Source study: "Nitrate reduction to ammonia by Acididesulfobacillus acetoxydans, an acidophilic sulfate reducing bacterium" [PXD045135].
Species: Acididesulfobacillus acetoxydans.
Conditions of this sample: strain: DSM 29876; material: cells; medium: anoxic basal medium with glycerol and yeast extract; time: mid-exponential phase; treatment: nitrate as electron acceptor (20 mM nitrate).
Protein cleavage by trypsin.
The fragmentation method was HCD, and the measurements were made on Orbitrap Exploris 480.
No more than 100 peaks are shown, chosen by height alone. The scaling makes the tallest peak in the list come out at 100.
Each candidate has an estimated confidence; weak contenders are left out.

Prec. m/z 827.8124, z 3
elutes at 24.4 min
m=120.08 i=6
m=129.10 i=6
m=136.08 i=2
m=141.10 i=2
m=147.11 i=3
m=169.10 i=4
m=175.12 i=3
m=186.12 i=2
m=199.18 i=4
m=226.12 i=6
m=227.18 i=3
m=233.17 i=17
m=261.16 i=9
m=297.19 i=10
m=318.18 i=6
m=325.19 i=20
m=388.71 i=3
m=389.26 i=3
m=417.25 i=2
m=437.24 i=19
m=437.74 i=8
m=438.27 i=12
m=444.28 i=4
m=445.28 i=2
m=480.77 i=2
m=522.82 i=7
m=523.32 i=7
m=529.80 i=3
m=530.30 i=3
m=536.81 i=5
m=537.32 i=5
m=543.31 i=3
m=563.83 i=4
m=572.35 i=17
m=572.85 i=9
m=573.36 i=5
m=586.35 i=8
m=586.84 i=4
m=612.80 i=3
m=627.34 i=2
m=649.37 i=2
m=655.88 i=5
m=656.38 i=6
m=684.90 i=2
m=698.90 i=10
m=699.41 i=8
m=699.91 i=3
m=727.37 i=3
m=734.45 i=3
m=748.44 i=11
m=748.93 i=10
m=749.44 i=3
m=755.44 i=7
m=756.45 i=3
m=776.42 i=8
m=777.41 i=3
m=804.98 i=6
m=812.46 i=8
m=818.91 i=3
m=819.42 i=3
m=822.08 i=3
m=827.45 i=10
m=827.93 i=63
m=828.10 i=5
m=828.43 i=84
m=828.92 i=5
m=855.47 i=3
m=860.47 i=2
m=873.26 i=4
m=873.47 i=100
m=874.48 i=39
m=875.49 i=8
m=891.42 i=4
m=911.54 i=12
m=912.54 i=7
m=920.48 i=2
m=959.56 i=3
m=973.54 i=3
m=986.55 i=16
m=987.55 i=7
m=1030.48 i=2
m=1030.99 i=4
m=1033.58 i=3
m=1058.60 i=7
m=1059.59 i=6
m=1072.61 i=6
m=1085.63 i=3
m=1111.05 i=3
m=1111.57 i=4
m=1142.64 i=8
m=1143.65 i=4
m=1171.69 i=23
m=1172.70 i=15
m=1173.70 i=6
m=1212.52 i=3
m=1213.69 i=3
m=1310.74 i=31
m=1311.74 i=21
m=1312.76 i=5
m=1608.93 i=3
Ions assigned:
y9+ 873.47
y9+ isotope 874.48
y14+ 1310.74
b11+ 1171.69
y14+ isotope 1311.74
int(VPAG) 325.19
y9++ 437.24
a2+ 233.17
y10+ 986.55
b11+ isotope 1172.70
int(PAGVI) 438.27
y19++ 911.54
b15++ 748.44
b14++ 698.90
b2+ 261.16
y8+ 776.42
y9+ 2nd isotope 875.49
b14++ isotope 699.41
y12+ 1142.64
y9++ isotope 437.74
b11++ 586.35
y10+ isotope 987.55
y1-H2O+ 129.10
Imm-F 120.08
y14++ isotope 656.38
b16++ 804.98
b3+ 318.18
int(PAG) 226.12
b10+ 1072.61
b11+ 2nd isotope 1173.70
b10++ isotope 537.32
b10++ 536.81
y14++ 655.88
int(PA) 169.10
y13+ 1213.69
b16+ 1608.93
y9-H2O+ 855.47
y8++ 388.71
y11+ 1085.63
b9+ 973.54
y11++ 543.31
b14++ 2nd isotope 699.91
y1+ 147.11
b4+ 417.25
int(PA-CO) 141.10
Interpretation: IFGVKDKANVVPAGVIPPTSSSGIK
Conf.: secure
PTMs: none | Molecular formula: C113H189N29O33 | Calculated monoisotopic mass: 2480.4003 Da | Source protein: Iron-sulfur cluster carrier protein (DEACI_1800, A0A8S0XWN6) | Taxon: Acididesulfobacillus acetoxydans | Precursor neutral mass: 2480.415 Da